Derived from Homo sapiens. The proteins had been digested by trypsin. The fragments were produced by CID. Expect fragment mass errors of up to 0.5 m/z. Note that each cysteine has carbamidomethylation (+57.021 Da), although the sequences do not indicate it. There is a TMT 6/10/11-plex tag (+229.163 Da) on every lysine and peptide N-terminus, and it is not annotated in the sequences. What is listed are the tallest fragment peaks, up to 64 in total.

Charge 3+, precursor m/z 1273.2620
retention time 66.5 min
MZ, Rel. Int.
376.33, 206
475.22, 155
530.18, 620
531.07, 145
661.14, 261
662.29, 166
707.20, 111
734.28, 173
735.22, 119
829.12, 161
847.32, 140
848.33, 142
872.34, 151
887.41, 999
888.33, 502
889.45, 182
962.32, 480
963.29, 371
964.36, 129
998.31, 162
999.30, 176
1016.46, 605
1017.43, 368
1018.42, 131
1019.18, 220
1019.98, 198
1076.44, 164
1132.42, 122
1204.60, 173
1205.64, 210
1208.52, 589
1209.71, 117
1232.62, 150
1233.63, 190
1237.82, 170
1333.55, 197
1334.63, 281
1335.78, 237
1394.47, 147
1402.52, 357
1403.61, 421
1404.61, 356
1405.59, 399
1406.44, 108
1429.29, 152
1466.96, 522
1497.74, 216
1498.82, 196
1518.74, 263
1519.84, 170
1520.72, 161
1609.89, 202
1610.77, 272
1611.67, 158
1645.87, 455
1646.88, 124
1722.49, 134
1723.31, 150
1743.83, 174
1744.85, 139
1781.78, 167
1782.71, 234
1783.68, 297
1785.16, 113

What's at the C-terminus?
That is lysine (K).

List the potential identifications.
NADGFIDLEEYIGDMYSHDGNTDEPEWVK (confidence 0.99)

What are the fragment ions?
376.33,y1
475.22,y2
887.41,y5
1016.46,y6
1232.62,y8
1403.61,y10
1518.74,y11
1019.18,y15(2+)
1076.44,y16(2+)
829.12,y19(3+)
530.18,b3
734.28,b5
847.32,b6
962.32,b7
1204.60,b9
1333.55,b10
1781.78,b14
1208.52,b19(2+)
872.34,y20(3+) or y13(2+)
531.07,b3 13C
888.33,y5 13C
963.29,b7 13C
1017.43,y6 13C
1404.61,y10 13C
1519.84,y11 13C

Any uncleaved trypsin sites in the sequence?
None.

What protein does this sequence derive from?
Calumenin (CALU, O43852), residues 203 to 231.

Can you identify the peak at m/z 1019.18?
What appears at m/z 1019.18 is y15(2+), namely the last 15 residues (MYSHDGNTDEPEWVK), charge 2+.

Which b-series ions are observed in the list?
b3, b5, b6, b7, b9, b10, b14 and b19.